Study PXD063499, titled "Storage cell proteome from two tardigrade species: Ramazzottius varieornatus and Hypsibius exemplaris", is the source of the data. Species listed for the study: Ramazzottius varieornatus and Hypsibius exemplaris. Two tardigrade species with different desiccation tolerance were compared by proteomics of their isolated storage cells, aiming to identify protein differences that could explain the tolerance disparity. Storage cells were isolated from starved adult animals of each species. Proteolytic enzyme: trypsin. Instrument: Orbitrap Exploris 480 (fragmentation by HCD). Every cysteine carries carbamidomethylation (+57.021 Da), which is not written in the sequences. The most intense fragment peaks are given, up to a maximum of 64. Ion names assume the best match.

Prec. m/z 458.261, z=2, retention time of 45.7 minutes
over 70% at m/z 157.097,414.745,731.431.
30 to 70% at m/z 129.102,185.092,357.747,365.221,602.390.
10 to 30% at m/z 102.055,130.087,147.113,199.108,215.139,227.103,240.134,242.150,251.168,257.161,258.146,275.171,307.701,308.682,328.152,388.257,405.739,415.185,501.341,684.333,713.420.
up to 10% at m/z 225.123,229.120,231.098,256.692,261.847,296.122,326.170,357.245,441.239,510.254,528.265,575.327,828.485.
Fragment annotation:
  147.113 y1
  275.171 y2
  388.257 y3
  501.341 y4
  602.390 y5
  731.431 y6
  828.485 y7
  414.745 y7++
  185.092 b2
  415.185 b4
  528.265 b5
  129.102 y1-H2O
  130.087 y1-NH3
  257.161 y2-H2O
  258.146 y2-NH3
  713.420 y6-H2O
  405.739 y7-H2O++
  296.122 b3-H2O
  510.254 b5-H2O
  157.097 a2
  199.108 internal PE-CO
  215.139 internal TL
  227.103 internal PE
  231.098 internal ET
  242.150 internal LQ
  328.152 internal PET
  102.055 Imm-E
Assignment: SPETLLQK, firm
Mods: none
Cleavages seen: 7 of 7
Neutral mass: 914.507 Da
Order not fixed by the main ion series: none